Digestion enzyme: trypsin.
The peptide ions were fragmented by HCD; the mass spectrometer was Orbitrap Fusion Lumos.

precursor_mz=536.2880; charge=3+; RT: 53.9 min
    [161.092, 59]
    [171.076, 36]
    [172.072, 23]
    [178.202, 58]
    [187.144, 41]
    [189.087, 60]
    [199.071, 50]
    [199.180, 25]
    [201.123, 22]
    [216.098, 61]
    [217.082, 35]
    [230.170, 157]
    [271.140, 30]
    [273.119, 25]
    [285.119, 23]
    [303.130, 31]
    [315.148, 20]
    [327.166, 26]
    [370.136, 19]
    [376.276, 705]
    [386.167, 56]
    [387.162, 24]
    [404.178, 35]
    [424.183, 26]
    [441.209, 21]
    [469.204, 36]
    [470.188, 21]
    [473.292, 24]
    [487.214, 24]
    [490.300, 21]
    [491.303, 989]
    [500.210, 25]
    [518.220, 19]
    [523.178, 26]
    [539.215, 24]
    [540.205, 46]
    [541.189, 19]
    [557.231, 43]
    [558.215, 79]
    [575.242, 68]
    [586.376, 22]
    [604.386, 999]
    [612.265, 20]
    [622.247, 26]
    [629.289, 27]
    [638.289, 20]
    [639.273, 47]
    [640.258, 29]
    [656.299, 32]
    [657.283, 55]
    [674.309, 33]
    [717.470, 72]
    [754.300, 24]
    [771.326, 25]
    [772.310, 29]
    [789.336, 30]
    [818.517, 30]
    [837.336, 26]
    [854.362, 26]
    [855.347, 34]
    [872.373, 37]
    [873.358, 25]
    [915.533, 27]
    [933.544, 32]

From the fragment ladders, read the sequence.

The precursor, m/z 536.2880 with charge state 3+, has neutral mass 1605.842 Da.

The y series is read from the C-terminus and starts from water plus a proton (19.018):
y1 376.276: +357.258 = K(+229.16)
y2 491.303: +115.027 = D
y3 604.386: +113.083 = L/I
y4 717.470: +113.084 = L/I
y5 818.517: +101.047 = T
y6 933.544: +115.027 = D
Step from the final y ion to the whole peptide (MH+): 673.31 = unidentified residues

b series, read from the N-terminus, beginning at a proton (1.007):
b2 189.087: +188.080 = possibly G + M, or S + T (order not shown)
b3 303.130: +114.043 = N
b4 404.178: +101.048 = T
b5 518.220: +114.042 = N
b6 575.242: +57.022 = G
b7 674.309: +99.067 = V
b8 789.336: +115.027 = D

Reading, N- to C-terminus: (188.080 Da)NTNGVDTLLDK(+229.16) (unresolved stretches are given as masses). L = Leu or Ile.

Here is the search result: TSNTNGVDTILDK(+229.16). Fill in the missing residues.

188.080 = TS (calculated 188.080)
The whole peptide comes to 1605.841 Da, against 1605.842 measured.

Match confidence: 99%
Explained peaks: 376.276 y(1), 491.303 y(2), 604.386 y(3), 717.470 y(4), 818.517 y(5), 933.544 y(6), 189.087 b(2), 303.130 b(3), 404.178 b(4), 518.220 b(5), 575.242 b(6), 674.309 b(7), 789.336 b(8), 473.292 y(2)-H2O, 586.376 y(3)-H2O, 915.533 y(6)-H2O, 171.076 b(2)-H2O, 285.119 b(3)-H2O, 386.167 b(4)-H2O, 500.210 b(5)-H2O, 557.231 b(6)-H2O, 558.215 b(6)-NH3, 656.299 b(7)-H2O, 657.283 b(7)-NH3, 771.326 b(8)-H2O, 772.310 b(8)-NH3, 872.373 b(9)-H2O, 873.358 b(9)-NH3, 161.092 a(2), 172.072 int. NG, 199.071 int. DT-H2O, 216.098 int. NT, 217.082 int. DT, 271.140 int. NGV, 273.119 int. TNG, 387.162 int. NTNG, 230.170 whole tag